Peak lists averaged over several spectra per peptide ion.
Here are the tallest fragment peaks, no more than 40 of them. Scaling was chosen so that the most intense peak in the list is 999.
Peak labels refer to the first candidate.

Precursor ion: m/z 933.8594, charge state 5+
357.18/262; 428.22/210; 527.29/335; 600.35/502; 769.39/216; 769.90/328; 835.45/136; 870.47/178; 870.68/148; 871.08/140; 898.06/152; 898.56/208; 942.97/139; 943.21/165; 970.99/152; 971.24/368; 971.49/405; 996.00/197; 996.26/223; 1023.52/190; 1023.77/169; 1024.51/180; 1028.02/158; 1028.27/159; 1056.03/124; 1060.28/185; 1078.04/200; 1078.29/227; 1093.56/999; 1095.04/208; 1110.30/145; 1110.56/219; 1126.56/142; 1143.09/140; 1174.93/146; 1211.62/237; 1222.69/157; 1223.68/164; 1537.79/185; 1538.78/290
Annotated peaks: y5 at 600.35 | y20²⁺ at 1093.56 | y21²⁺ +V at 1143.09 | y22²⁺ +H at 1211.62 | y32³⁺ at 1174.93 | b3 +LNE at 357.18 | b4 +A at 428.22
Proposed sequence: LNEAEQVLDMFGDHFGLN[+0.9840]IVHVPAEDRFLSALAGENDPEAKR
Est. probability: 0.55

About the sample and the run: Sample species: Escherichia coli. MS2 fragmentation method: HCD.